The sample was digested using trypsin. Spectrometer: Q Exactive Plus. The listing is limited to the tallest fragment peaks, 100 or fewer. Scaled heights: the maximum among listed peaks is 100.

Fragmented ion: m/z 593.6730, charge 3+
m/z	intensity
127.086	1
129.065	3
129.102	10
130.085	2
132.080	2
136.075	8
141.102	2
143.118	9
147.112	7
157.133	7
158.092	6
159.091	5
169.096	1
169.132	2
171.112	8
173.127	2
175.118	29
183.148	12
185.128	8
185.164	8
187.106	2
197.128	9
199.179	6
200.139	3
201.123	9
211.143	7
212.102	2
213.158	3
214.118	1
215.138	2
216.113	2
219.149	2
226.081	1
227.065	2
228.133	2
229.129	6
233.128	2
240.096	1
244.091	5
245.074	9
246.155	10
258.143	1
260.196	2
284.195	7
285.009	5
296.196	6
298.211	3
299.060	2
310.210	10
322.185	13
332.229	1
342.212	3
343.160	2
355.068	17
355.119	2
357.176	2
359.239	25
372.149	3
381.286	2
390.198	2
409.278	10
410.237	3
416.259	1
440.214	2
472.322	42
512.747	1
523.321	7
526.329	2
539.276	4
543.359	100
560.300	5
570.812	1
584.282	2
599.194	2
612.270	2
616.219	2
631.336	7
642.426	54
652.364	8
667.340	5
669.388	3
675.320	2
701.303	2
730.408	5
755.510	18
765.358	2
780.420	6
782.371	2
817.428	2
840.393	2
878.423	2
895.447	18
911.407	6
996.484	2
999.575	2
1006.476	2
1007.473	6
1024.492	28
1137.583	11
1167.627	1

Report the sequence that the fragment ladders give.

Precursor record: m/z 593.6730 | charge 3+ | neutral mass 1777.997 Da.

y-ion ladder, read starting at the C-terminus, from H2O plus a proton (19.018):
y1 175.118: +156.100 = R
y2 246.155: +71.037 = A
y3 359.239: +113.084 = L/I
y4 472.322: +113.083 = L/I
y5 543.359: +71.037 = A
y6 642.426: +99.067 = V
y7 755.510: +113.084 = L/I
y9 999.575: +244.065 = maybe D + E; order not shown
Last y ion to MH+: 779.43 = an unassigned stretch

The b ions, taken from the N-terminus, build up from a proton (1.007):
b2 211.143: +210.136 = maybe L/I + P; order not shown
b3 310.210: +99.067 = V
b4 409.278: +99.068 = V
b5 523.321: +114.043 = N
b6 652.364: +129.043 = E
b7 780.420: +128.056 = Q
b8 895.447: +115.027 = D
b9 1024.492: +129.045 = E
b10 1137.583: +113.091 = L/I

Together the steps give [210.136 Da]VVNEQDELVALLAR, with each open stretch written as its mass. Mass does not tell L from I, so L stands for either.

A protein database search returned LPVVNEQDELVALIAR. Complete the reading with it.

210.136 Da is LP, whose residues add up to 210.137.
The peptide's calculated mass is 1777.994 Da.

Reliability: firm, 99%
Explained peaks: 175.118 -> y1+, 246.155 -> y2+, 359.239 -> y3+, 472.322 -> y4+, 543.359 -> y5+, 642.426 -> y6+, 755.510 -> y7+, 999.575 -> y9+, 211.143 -> b2+, 310.210 -> b3+, 409.278 -> b4+, 523.321 -> b5+, 652.364 -> b6+, 780.420 -> b7+, 895.447 -> b8+, 1024.492 -> b9+, 1137.583 -> b10+, 158.092 -> y1-NH3+, 229.129 -> y2-NH3+, 342.212 -> y3-NH3+, 526.329 -> y5-NH3+, 878.423 -> b8-NH3+, 1006.476 -> b9-H2O+, 183.148 -> a2+, 381.286 -> a4+, 143.118 -> VA-CO internal, 157.133 -> AL-CO internal, 169.132 -> PV-CO internal, 171.112 -> VA internal, 185.128 -> AL internal, 185.164 -> LV-CO internal, 197.128 -> PV internal, 213.158 -> LV internal, 214.118 -> VN internal, 226.081 -> NE-H2O internal, 227.065 -> DE-H2O internal, 244.091 -> NE internal, 245.074 -> DE internal, 284.195 -> LVA internal, 296.196 -> PVV internal, 298.211 -> ALI internal, 343.160 -> VNE internal, 372.149 -> NEQ internal, 410.237 -> PVVN internal, 539.276 -> PVVNE internal, 667.340 -> PVVNEQ internal
Probable co-eluting peptide: FGPYFVEPIVAGLNEK/3 at m/z 593.98, with 147.112 -> y1+, 390.198 -> y3+, 560.300 -> y5+, 631.336 -> y6+, 730.408 -> y7+, 840.393 -> b7+